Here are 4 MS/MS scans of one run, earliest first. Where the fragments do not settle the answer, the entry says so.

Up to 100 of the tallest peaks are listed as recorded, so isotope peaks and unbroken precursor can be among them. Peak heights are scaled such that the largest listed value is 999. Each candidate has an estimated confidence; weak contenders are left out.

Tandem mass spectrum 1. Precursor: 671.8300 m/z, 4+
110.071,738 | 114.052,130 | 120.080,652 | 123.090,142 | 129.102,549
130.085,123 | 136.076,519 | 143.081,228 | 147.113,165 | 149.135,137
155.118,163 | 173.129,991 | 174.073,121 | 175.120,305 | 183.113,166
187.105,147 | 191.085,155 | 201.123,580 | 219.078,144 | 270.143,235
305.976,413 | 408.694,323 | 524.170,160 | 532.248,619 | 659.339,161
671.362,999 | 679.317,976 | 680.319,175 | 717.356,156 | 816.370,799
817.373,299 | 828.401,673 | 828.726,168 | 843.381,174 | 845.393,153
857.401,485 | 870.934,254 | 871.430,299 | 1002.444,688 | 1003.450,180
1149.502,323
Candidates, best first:
#1 LSSMDVTHAHLVNKFWHFGGNER isolated at M+2 (more likely than not, 65%)
#2 LSSMDVTHAHLVN[Deamidated]KFWHFGGNER isolated at M+1 (less likely, 25%)
Fragment annotation (best match):
175.120	y(1)
532.248	y(5)
679.317	y(6)
816.370	y(7)
408.694	y(7)(2+)
1002.444	y(8)
1149.502	y(9)
870.934	y(14)(2+)
201.123	b(2)
183.113	b(2)-H2O
270.143	b(3)-H2O
173.129	a(2)
191.085	internal SM-CO
219.078	internal SM
110.071	immonium H
120.080	immonium F
680.319	y(6) 13C
817.373	y(7) 13C
871.430	y(14)(2+) 13C
1003.450	y(8) 13C

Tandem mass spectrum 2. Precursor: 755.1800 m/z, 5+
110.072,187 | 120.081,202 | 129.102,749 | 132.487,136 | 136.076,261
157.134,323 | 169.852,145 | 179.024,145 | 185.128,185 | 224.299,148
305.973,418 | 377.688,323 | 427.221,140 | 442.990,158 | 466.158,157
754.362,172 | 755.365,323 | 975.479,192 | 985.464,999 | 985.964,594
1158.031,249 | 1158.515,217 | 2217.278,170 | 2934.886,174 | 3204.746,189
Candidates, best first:
#1 KGVTAC[Carbamidomethyl]HVALAAYLC[Carbamidomethyl]GKPDVAVYDGSWSEWFRR isolated at M+2 (about even, 60%)
#2 anything else (about even, 40%)
Fragment annotation:
985.464	y(16)(2+)
1158.031	y(19)(2+)
377.688	b(7)(2+)
427.221	b(8)(2+)
157.134	internal AL-CO
185.128	internal AL
110.072	immonium H
120.081	immonium F
136.076	immonium Y
985.964	y(16)(2+) 13C

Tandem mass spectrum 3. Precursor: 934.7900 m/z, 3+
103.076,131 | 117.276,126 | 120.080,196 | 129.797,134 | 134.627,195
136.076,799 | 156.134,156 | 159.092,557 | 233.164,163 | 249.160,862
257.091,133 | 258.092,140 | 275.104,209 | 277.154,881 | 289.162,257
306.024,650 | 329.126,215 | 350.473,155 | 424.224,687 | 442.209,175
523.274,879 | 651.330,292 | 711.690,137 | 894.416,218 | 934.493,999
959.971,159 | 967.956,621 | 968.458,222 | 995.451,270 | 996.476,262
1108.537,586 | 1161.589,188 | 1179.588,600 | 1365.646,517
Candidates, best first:
#1 IYFLNNTPC[Carbamidomethyl]ALQWALTNEQPHGGR isolated at M+2 (less likely, 30%)
#2 IYFLN[Deamidated]NTPC[Carbamidomethyl]ALQWALTNEQPHGGR isolated at M+1 (less likely, 30%)
#3 IYFLNN[Deamidated]TPC[Carbamidomethyl]ALQWALTNEQPHGGR isolated at M+1 (less likely, 25%)
Fragment annotation (best match):
289.162	y(3)
523.274	y(5)
651.330	y(6)
894.416	y(8)
995.451	y(9)
1108.537	y(10)
1179.588	y(11)
1365.646	y(12)
967.956	y(17)(2+)
277.154	b(2)
424.224	b(3)
1161.589	y(11)-H2O
249.160	a(2)
258.092	internal PC[Carbamidomethyl]
329.126	internal PC[Carbamidomethyl]A
442.209	internal PC[Carbamidomethyl]AL
120.080	immonium F
136.076	immonium Y
159.092	immonium W
968.458	y(17)(2+) 13C

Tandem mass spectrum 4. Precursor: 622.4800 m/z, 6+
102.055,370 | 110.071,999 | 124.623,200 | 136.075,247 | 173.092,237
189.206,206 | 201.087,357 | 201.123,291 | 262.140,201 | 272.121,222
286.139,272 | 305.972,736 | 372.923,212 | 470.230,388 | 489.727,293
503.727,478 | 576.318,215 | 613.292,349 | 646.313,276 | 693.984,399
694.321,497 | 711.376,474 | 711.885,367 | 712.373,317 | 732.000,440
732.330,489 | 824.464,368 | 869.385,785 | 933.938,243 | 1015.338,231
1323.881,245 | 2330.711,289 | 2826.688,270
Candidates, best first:
#1 FRPSDEHHPEVKADGYVDNLAEAVDLLLQHADK isolated at M+1 (more likely than not, 80%)
#2 FRPSDEHHPEVKADGYVDN[Deamidated]LAEAVDLLLQHADK (less likely, 10%)
Fragment annotation (best match):
262.140	y(2)
470.230	y(4)
711.376	y(6)
824.464	y(7)
576.318	y(10)(2+)
869.385	b(7)
503.727	b(8)(2+)
693.984	b(18)(3+)
732.000	b(19)(3+)
173.092	internal AE-CO
201.087	internal AE
272.121	internal AEA
286.139	internal AVD
102.055	immonium E
110.071	immonium H
136.075	immonium Y
694.321	b(18)(3+) 13C
732.330	b(19)(3+) 13C

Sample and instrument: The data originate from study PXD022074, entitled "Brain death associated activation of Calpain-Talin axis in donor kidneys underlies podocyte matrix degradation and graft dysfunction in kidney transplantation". The origin of the sample is Homo sapiens. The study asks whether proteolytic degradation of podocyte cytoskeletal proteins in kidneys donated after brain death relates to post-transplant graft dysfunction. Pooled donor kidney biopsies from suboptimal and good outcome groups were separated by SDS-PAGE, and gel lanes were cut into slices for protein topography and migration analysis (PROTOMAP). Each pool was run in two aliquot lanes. Conditions of this sample: run type: fraction series; material: kidney cortex biopsy, pooled; fraction: gel slice 17. Enzyme: trypsin. Measurements were performed with Q Exactive HF as the instrument.